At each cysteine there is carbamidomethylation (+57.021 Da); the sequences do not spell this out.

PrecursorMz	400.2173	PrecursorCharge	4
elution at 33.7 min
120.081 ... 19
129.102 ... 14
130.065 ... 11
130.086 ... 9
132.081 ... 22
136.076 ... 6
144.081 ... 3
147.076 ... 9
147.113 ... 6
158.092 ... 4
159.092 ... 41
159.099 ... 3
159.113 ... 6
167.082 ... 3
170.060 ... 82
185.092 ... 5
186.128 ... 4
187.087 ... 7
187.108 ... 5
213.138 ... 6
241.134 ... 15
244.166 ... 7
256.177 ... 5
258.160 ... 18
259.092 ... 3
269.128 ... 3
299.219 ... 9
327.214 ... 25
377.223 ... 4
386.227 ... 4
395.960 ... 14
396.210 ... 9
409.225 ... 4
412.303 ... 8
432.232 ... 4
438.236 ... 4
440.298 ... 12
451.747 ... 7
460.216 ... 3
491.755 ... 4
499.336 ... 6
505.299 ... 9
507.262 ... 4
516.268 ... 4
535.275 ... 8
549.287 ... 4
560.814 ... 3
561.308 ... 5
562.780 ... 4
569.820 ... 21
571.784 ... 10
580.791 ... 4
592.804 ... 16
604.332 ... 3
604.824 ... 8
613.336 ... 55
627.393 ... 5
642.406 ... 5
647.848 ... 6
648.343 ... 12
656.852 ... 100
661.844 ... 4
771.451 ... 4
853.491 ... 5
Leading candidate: WVSSERPEQVRPK
How sure: almost certain
Error: +1.8 ppm
Bond coverage: 9 of 12
Species: Trichoplusia ni
Precursor neutral mass: 1596.840 Da
Fragment matches:
656.85: y11²⁺
613.34: y10²⁺
159.09: Imm-W
569.82: y9²⁺
258.16: a2
129.10: y1-H2O
395.96: precursor-NH3⁴⁺
648.34: y11-NH3²⁺
505.30: y8²⁺
396.21: precursor-NH3⁴⁺ 13C
130.09: y1-NH3
604.82: y10-NH3²⁺
244.17: y2
147.11: y1
499.34: y4
159.11: int(VS-CO)
647.85: y11-H2O²⁺
561.31: y9-NH3²⁺
187.11: int(VS)
256.18: int(VR)
853.49: y7
627.39: y5
409.23: y10³⁺
438.24: y11³⁺
560.81: y9-H2O²⁺
460.22: b4
604.33: y10-H2O²⁺

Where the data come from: Sample organism: Trichoplusia ni. Conditions of this sample: strain: High Five cells; material: purified recombinant human UBR4/KCMF1/CALM1 complex with copurified insect proteins; extract: HisTrap affinity and size-exclusion purification. The proteins had been digested by trypsin. Spectra from Orbitrap Exploris 480, fragmentation method HCD.